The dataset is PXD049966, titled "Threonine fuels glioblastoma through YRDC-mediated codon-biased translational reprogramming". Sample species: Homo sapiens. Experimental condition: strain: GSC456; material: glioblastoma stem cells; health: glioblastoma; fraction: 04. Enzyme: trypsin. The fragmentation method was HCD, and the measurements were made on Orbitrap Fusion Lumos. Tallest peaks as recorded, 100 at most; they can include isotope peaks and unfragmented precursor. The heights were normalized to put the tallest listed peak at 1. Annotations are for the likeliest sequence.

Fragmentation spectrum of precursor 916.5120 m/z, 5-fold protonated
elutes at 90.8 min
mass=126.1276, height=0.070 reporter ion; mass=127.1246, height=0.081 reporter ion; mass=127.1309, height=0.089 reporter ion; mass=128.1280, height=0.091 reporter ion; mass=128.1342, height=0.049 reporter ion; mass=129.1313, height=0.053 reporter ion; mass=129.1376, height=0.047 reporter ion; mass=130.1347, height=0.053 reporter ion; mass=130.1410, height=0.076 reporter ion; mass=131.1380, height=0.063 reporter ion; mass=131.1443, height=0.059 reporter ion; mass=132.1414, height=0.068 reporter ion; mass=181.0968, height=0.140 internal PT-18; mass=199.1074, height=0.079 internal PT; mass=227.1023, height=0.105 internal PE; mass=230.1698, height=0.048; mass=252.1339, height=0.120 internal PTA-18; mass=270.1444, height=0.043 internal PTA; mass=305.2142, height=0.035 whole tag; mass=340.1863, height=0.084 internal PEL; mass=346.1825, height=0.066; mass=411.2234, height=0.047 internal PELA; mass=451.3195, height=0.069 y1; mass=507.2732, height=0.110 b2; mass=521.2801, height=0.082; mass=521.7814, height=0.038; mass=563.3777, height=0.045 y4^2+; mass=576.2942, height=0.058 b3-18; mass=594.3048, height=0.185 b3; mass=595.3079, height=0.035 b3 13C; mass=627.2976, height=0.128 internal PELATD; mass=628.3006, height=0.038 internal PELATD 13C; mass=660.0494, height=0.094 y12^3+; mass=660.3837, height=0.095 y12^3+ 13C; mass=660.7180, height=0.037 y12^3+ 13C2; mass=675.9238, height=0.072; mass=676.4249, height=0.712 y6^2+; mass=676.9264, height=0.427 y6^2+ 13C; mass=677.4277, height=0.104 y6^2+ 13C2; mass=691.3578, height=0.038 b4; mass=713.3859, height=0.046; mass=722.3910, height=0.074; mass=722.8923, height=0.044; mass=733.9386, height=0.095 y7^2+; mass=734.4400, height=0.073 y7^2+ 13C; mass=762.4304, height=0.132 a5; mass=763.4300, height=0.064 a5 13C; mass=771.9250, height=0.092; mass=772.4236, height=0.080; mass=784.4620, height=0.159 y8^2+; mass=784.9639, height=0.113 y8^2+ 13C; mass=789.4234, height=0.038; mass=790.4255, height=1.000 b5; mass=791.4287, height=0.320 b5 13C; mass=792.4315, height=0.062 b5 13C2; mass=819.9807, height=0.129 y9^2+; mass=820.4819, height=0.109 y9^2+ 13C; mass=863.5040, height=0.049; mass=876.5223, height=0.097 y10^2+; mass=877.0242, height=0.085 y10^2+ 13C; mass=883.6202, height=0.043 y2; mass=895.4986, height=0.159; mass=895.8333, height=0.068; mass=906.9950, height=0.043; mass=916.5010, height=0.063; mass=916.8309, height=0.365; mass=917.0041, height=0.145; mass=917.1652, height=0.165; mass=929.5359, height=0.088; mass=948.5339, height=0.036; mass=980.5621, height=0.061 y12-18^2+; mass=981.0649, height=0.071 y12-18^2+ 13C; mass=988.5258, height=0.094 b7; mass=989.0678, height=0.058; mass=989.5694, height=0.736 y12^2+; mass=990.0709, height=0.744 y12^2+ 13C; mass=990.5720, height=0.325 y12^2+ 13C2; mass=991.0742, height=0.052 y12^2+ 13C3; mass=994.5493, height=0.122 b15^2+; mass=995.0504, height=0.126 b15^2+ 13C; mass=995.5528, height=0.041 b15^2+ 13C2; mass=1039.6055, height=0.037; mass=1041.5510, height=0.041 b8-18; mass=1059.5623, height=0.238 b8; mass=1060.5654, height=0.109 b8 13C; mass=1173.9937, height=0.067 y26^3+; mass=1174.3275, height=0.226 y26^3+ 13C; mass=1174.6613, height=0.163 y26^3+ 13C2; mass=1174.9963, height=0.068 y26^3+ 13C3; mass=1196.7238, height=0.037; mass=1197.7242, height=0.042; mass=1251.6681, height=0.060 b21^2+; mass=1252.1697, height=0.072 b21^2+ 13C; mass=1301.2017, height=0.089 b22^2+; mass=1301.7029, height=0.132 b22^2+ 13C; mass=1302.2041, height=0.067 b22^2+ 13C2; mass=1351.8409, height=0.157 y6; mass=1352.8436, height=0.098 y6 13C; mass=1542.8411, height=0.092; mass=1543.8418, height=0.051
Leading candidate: (tmtpro)-SDSPVPTAPTSGGPK(tmtpro)PSTASAVPELATDPELEK(tmtpro)K(tmtpro) [0.99]
PTMs: a TMTpro tag on the N-terminus, a TMTpro tag on K15, a TMTpro tag on K33 and a TMTpro tag on K34; Chemical formula: C177[13C]28H337N41[15N]8O66; Bond coverage: 17 of 33; From protein: N(6)-adenosine-methyltransferase catalytic subunit METTL3 (METTL3, Q86U44); Residues: 48-81; Precursor neutral mass: 4577.524 Da